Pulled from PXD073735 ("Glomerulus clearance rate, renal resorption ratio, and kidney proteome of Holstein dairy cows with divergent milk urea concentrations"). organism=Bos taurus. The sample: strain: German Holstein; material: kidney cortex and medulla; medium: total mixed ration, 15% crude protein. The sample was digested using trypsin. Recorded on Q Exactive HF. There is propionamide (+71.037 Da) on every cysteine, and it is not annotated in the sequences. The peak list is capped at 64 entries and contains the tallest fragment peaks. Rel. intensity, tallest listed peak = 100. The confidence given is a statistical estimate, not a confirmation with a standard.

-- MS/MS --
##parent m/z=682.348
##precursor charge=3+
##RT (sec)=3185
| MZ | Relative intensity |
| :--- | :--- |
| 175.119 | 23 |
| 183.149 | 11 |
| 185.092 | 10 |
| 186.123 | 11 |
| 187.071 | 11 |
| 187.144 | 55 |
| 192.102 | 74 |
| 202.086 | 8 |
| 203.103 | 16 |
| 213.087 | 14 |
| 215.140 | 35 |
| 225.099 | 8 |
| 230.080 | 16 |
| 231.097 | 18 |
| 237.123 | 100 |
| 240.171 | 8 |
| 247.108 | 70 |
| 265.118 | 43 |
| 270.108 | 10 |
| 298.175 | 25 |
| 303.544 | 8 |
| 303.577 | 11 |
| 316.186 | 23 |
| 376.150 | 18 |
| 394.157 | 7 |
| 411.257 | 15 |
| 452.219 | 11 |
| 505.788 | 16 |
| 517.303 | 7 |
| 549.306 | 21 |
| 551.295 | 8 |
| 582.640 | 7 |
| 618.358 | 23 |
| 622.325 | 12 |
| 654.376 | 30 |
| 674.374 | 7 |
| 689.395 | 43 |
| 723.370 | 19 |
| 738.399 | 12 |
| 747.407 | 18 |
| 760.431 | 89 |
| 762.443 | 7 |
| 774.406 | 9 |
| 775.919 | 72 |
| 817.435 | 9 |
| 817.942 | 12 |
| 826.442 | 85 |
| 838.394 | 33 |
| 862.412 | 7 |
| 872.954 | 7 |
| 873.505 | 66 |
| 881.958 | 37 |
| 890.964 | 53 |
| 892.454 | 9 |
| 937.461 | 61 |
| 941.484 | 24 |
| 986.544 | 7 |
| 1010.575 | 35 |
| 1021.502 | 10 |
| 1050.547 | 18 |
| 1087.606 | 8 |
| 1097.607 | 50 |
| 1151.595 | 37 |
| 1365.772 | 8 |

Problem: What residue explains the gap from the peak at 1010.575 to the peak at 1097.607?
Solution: The spacing of 87.032 matches serine (S), whose residue mass is 87.032.

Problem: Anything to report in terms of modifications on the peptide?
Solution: Nope.

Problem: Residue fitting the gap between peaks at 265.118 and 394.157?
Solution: The residue mass of glutamate (E) is 129.043, which matches the gap of 129.039.

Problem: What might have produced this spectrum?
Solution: YTETGEGPISHLAATTLQR, probability 0.99

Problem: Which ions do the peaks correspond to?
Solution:
m/z 175.12: y1
m/z 185.09: int. TT-H2O
m/z 187.07: int. GE
m/z 187.14: int. TL-CO
m/z 203.10: int. TT
m/z 213.09: int. TE-H2O
m/z 215.14: int. TL
m/z 225.10: int. SH
m/z 231.10: int. TE
m/z 237.12: a2
m/z 247.11: b2-H2O
m/z 265.12: b2
m/z 298.18: int. PIS
m/z 316.19: int. TTL
m/z 376.15: b3-H2O
m/z 394.16: b3
m/z 505.79: y9^2
m/z 549.31: y10^2
m/z 551.30: y16^3
m/z 618.36: y5
m/z 654.38: y12^2
m/z 674.37: y13-NH3^2
m/z 689.40: y6
m/z 738.40: y14-H2O^2
m/z 747.41: y14^2
m/z 760.43: y7
m/z 775.92: y15^2
m/z 817.44: y16-H2O^2
m/z 817.94: y16-H2O^2 13C
m/z 826.44: y16^2
m/z 881.96: y17-H2O^2
m/z 890.96: y17^2
m/z 941.48: y18^2
m/z 1010.58: y9
m/z 1097.61: y10